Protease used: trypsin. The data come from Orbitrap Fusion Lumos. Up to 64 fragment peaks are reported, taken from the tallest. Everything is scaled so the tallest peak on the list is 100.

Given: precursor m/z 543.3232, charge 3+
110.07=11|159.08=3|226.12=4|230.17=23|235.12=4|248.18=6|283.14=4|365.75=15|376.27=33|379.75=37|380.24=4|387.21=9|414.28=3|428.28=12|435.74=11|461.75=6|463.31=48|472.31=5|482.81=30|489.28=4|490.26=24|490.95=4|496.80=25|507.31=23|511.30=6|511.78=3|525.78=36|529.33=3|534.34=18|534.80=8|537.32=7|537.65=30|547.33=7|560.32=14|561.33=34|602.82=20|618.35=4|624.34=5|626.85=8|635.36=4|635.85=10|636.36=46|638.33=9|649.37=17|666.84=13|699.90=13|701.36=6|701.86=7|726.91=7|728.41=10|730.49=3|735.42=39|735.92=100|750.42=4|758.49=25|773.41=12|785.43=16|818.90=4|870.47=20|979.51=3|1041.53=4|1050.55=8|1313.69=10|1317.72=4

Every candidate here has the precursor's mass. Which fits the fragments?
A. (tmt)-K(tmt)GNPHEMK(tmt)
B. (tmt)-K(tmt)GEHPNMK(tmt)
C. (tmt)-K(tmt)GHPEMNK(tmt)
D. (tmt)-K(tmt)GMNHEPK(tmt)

(tmt)-K(tmt)GNPHEMK(tmt), labeled A.

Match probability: 99%
Fragment matches:
ion	m/z
y1	376.27
y2	507.31
y3	636.36
y4	773.41
y4 2+	387.21
y5	870.47
y5 2+	435.74
y7	1041.53
b3	758.49
b3 2+	379.75
b4 2+	428.28
b5 2+	496.80
b6 2+	561.33
b7 2+	626.85
y3-H2O	618.35
a3	730.49
precursor-H2O 3+	537.32
precursor-NH3 3+	537.65
Imm-H	110.07
intact tag	230.17